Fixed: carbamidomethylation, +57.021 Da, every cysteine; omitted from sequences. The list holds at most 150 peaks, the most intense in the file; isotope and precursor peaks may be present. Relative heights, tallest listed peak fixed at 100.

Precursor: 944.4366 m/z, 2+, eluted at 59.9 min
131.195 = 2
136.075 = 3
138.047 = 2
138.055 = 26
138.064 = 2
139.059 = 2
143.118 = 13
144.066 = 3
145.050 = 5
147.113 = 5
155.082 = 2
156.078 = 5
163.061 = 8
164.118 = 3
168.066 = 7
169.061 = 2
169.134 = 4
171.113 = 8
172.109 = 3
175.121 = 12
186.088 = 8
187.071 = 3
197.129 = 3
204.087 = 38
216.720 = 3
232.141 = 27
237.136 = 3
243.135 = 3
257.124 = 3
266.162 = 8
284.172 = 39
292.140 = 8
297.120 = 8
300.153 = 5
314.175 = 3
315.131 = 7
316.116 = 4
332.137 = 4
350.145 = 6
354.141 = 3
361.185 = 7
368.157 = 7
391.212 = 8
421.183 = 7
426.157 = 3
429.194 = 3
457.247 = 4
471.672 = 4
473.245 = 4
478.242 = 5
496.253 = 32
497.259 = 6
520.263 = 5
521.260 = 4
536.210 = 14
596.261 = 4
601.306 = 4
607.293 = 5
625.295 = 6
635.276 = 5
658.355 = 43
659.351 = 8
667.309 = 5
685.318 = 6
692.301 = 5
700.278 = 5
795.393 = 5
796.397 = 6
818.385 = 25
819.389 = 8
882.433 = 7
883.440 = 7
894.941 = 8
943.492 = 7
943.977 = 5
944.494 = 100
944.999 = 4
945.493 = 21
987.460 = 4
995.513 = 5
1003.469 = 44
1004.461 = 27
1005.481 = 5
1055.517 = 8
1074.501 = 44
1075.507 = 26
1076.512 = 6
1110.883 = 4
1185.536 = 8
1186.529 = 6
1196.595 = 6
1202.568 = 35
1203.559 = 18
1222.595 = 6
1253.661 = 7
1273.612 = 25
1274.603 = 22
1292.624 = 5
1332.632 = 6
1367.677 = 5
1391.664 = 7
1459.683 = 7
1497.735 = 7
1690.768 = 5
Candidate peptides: {"GLEEGQAQAGQCPSLEGR at M+1": "90%"}
Elemental formula: C75H123N25O30S
Cleavages seen: 12 of 17
Source protein: EMILIN-1 (EMILIN1, Q9Y6C2)
Organism: Homo sapiens
Neutral mass: 1886.859 Da (M+1 peak)
Peak identities: y9 = 1003.469, y10 = 1074.501, y6 = 658.355, y11 = 1202.568, y2 = 232.141, y10 isotope = 1075.507, y7 = 818.385, y12 = 1273.612, a2 = 143.118, y1 = 175.121, b2 = 171.113, y11-NH3 = 1185.536, internal-EGQ-H2O = 297.120, internal-GQ = 186.088, y7 isotope = 819.389, y3 = 361.185, internal-EGQ = 315.131, y11-NH3 isotope = 1186.529, y10 2nd isotope = 1076.512, b7 = 685.318, b7-H2O = 667.309, b3 = 300.153, y4-NH3 = 457.247, internal-EEG = 316.116, b6-H2O = 596.261, b4 = 429.194, internal-LE = 243.135, internal-GQA = 257.124, internal-EG = 187.071, internal-EG-H2O = 169.061

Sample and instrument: Species of origin: Homo sapiens. Experimental condition: material: colon mucosa biopsy; clinical group: rheumatoid arthritis, gastrointestinal healthy; method: label-free LC-MS/MS, Q Exactive Plus, positive DDA. Protease for the digest: trypsin. The data were collected using HCD fragmentation.